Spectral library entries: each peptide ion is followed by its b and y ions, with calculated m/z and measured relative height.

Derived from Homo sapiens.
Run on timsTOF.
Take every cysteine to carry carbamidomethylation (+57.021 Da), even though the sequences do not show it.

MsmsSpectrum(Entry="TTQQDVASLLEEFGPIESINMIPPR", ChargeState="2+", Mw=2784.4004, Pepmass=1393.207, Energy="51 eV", peak_mz=np.array([369.2245, 482.3085, 613.3490, 673.3151, 727.3920, 944.4684, 1057.5524, 1266.6875, 1315.6376, 1462.7061, 1470.7773, 1519.7275]), y=np.array([100, 53, 34, 20, 13, 25, 27, 29, 21, 35, 11, 26]), assignment=["y3", "y4", "y5", "b6", "y6", "b9", "b10", "y11", "b12", "b13", "y13", "b14"])

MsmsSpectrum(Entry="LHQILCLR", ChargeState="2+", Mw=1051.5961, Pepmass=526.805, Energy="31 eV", peak_mz=np.array([251.1503, 288.2030, 379.2088, 448.2337, 492.2929, 561.3177, 605.3770, 674.4018, 765.4076, 802.4604, 939.5193]), y=np.array([65, 16, 58, 14, 35, 46, 6, 58, 8, 100, 8]), assignment=["b2", "y2", "b3", "y3", "b4", "y4", "b5", "y5", "b6", "y6", "y7"])

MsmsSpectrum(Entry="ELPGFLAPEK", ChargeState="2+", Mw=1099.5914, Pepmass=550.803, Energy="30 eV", peak_mz=np.array([276.1554, 373.2082, 444.2453, 557.3293, 704.3978, 761.4192, 825.4505, 858.4720]), y=np.array([73, 65, 60, 81, 27, 96, 41, 100]), assignment=["y2", "y3", "y4", "y5", "y6", "y7", "b8", "y8"])

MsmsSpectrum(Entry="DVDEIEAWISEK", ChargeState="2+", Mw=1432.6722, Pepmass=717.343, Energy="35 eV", peak_mz=np.array([215.1026, 276.1554, 330.1296, 363.1874, 459.1722, 476.2715, 572.2562, 662.3508, 701.2988, 733.3879, 772.3359, 862.4305, 958.4153, 975.5146, 1071.4993, 1104.5571, 1219.5841]), y=np.array([39, 29, 33, 41, 67, 53, 25, 46, 13, 60, 22, 100, 23, 47, 5, 11, 25]), assignment=["b2", "y2", "b3", "y3", "b4", "y4", "b5", "y5", "b6", "y6", "b7", "y7", "b8", "y8", "b9", "y9", "y10"])

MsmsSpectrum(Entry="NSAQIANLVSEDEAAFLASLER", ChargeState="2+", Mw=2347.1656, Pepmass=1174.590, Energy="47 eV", peak_mz=np.array([401.1779, 504.2776, 514.2620, 575.3148, 585.2991, 688.3988, 699.3420, 812.4261, 835.4672, 906.5043, 911.4945, 977.5414, 998.5266, 1127.5691, 1221.6110, 1242.5961, 1350.6536, 1437.6857, 1442.6758]), y=np.array([35, 56, 100, 42, 47, 35, 86, 91, 51, 43, 24, 47, 28, 55, 27, 25, 37, 56, 27]), assignment=["b4", "y4", "b5", "y5", "b6", "y6", "b7", "b8", "y7", "y8", "b9", "y9", "b10", "b11", "y11", "b12", "y12", "y13", "b14"])

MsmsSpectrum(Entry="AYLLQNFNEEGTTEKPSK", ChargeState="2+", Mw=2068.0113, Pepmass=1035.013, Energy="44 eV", peak_mz=np.array([235.1077, 331.1976, 348.1918, 459.2926, 461.2758, 689.3828, 703.3774, 847.4520, 976.4946, 1279.5953, 1366.6486, 1481.6907]), y=np.array([41, 59, 100, 86, 78, 62, 61, 82, 41, 88, 30, 39]), assignment=["b2", "y3", "b3", "y4", "b4", "y6", "b6", "y8", "y9", "b11", "y12", "b13"])

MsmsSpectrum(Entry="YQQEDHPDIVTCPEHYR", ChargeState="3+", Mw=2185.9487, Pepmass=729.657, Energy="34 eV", peak_mz=np.array([292.1292, 338.1823, 351.1719, 420.1878, 431.1872, 475.2412, 481.7111, 507.2016, 549.2303, 563.7437, 587.7873, 604.2838, 613.2778, 663.8017, 664.2573, 693.8271, 701.3365, 762.3566, 801.3162, 819.8701, 861.3672, 884.3914, 925.3941, 948.4207, 962.4149, 1012.4500, 1013.3959, 1061.4833, 1126.4800, 1174.5674, 1225.5483, 1289.5942, 1326.5961, 1386.6471, 1486.6267]), y=np.array([50, 37, 40, 47, 56, 31, 34, 42, 26, 54, 56, 15, 64, 37, 23, 48, 100, 24, 70, 51, 43, 47, 29, 47, 57, 54, 24, 21, 26, 18, 13, 17, 30, 31, 15]), assignment=["b2", "y2", "y5++", "b3", "y6++", "y3", "y7++", "b8++", "b4", "b9++", "y9++", "y4", "b10++", "b11++", "b5", "y11++", "y5", "y12++", "b6", "y13++", "y6", "y14++", "b15++", "y15++", "y7", "y16++", "b8", "y8", "b9", "y9", "b10", "y10", "b11", "y11", "b12"])

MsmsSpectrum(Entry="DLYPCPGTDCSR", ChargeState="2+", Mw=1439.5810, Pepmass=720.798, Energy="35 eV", peak_mz=np.array([229.1183, 392.1816, 537.2086, 638.2562, 649.2650, 746.3178, 792.3305, 952.3611, 1049.4139]), y=np.array([93, 100, 64, 64, 33, 59, 54, 37, 94]), assignment=["b2", "b3", "y4", "y5", "b5", "b6", "y7", "y8", "y9"])

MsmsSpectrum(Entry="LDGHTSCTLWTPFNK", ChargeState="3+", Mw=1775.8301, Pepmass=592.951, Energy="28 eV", peak_mz=np.array([229.1183, 386.1581, 396.7056, 408.2242, 436.6820, 505.2769, 524.2463, 586.2637, 606.3246, 611.2784, 677.8267, 746.3561, 771.3090, 774.8668, 792.4039, 832.3803, 872.3567, 905.4880, 985.4407, 1006.5356, 1272.5677]), y=np.array([64, 95, 100, 52, 24, 93, 43, 96, 69, 66, 76, 94, 26, 66, 59, 84, 92, 49, 61, 26, 34]), assignment=["b2", "b7++", "y6++", "y3", "b8++", "y4", "b5", "b10++", "y5", "b6", "y11++", "y12++", "b7", "y13++", "y6", "y14++", "b8", "y7", "b9", "y8", "b11"])

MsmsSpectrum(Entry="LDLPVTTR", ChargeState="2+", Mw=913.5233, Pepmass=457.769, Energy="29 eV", peak_mz=np.array([229.1183, 276.1666, 342.2024, 377.2143, 476.2827, 573.3355, 686.4196, 801.4465]), y=np.array([4, 4, 6, 6, 11, 100, 8, 5]), assignment=["b2", "y2", "b3", "y3", "y4", "y5", "y6", "y7"])

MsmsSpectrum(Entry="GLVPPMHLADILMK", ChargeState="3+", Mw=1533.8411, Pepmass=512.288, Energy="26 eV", peak_mz=np.array([504.3214, 584.8145, 633.3409, 682.8751, 690.3855, 940.5284, 1071.5690, 1168.6217]), y=np.array([25, 100, 79, 34, 37, 22, 23, 12]), assignment=["y4", "y10++", "y11++", "y12++", "y6", "y8", "y9", "y10"])

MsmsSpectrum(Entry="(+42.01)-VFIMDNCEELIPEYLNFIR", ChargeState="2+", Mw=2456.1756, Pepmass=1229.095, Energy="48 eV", peak_mz=np.array([289.1547, 402.2387, 435.2714, 549.3143, 648.3062, 662.3984, 762.3491, 825.4617, 922.3798, 954.5043, 1051.4224, 1051.5571, 1164.6411, 1180.4650, 1277.7252, 1293.5490, 1406.6331, 1406.7678, 1535.8104]), y=np.array([31, 32, 28, 17, 34, 12, 11, 20, 22, 16, 14, 100, 13, 23, 13, 18, 26, 11, 13]), assignment=["b2", "b3", "y3", "y4", "b5", "y5", "b6", "y6", "b7", "y7", "b8", "y8", "y9", "b9", "y10", "b10", "b11", "y11", "y12"])

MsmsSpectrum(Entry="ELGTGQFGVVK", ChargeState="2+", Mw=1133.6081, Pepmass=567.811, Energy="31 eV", peak_mz=np.array([243.1339, 246.1812, 300.1554, 345.2496, 401.2031, 402.2711, 549.3395, 677.3981, 734.4196, 790.3730, 835.4672, 889.4414, 892.4887, 988.5098, 1005.5728]), y=np.array([25, 21, 26, 29, 16, 35, 63, 32, 100, 21, 8, 24, 98, 13, 11]), assignment=["b2", "y2", "b3", "y3", "b4", "y4", "y5", "y6", "y7", "b8", "y8", "b9", "y9", "b10", "y10"])

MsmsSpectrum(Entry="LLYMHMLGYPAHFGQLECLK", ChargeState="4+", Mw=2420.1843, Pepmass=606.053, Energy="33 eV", peak_mz=np.array([420.2275, 521.2792, 549.2701, 566.2844, 650.3293, 658.3381, 662.3542, 714.3517, 731.8610, 760.3718, 816.9138, 847.4342, 880.4260, 882.4340, 950.9635, 959.4841, 994.5026, 1001.4893, 1081.5046, 1122.5475, 1131.5615, 1299.6514]), y=np.array([57, 59, 78, 92, 40, 34, 30, 32, 51, 93, 67, 81, 22, 51, 40, 35, 100, 35, 33, 28, 33, 25]), assignment=["y3", "b4", "y4", "y9++", "y11++", "b5", "y5", "b12++", "y12++", "y13++", "y14++", "y7", "b15++", "y15++", "y16++", "b8", "y8", "b17++", "b18++", "b9", "y9", "y11"])